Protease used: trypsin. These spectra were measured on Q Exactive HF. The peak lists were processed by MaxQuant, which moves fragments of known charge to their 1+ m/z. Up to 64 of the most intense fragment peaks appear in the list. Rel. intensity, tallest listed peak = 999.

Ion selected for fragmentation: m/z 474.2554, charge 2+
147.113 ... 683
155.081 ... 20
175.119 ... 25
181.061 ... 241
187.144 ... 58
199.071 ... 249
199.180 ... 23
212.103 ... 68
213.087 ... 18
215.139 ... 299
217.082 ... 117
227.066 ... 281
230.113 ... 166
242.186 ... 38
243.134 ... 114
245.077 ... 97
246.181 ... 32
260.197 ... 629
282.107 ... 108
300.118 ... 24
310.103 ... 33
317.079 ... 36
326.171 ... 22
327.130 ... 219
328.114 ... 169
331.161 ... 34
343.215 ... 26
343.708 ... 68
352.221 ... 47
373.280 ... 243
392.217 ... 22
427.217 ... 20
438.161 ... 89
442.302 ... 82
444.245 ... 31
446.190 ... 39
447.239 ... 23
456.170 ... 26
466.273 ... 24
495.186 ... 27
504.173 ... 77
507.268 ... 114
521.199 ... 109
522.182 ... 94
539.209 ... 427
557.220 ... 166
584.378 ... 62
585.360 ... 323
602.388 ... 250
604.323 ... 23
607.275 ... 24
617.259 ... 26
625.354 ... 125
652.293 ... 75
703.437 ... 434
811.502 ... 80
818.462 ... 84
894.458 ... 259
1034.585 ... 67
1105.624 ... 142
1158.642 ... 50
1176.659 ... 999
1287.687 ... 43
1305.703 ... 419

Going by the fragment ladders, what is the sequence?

Precursor m/z 474.2554, charge 2+, neutral mass 946.496 Da.

For the y series, read from the C-terminus and start from water plus a proton (19.018):
y1 147.113: +128.095 = K
y2 260.197: +113.084 = L/I
y3 373.280: +113.083 = L/I
y5 602.388: +229.108 = a gap that could be Q + T
y6 703.437: +101.049 = T
y7 818.462: +115.025 = D
Step from the last y ion to MH+: 129.04 = E

From these steps alone: EDT{229.108}LLK. Leu and Ile weigh the same, so both are written L.

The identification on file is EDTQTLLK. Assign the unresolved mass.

229.108: QT, 229.106 by calculation
The peptide's calculated mass is 946.497 Da.

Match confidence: 99%
Labelled peaks:
147.113	y1
260.197	y2
703.437	y6
585.360	y5-NH3
215.139	internal TL
227.066	b2-H2O
602.388	y5
373.280	y3
328.114	b3-H2O
557.220	b5-H2O
230.113	internal TQ
217.082	a2
245.077	b2
818.462	y7
212.103	internal TQ-H2O
343.708	y6-NH3^2
584.378	y5-H2O
187.144	internal TL-CO
352.221	y6^2
446.190	internal DTQT
242.186	y2-H2O
331.161	internal TQT
444.245	internal TQTL
456.170	b4-H2O
343.215	y6-H2O^2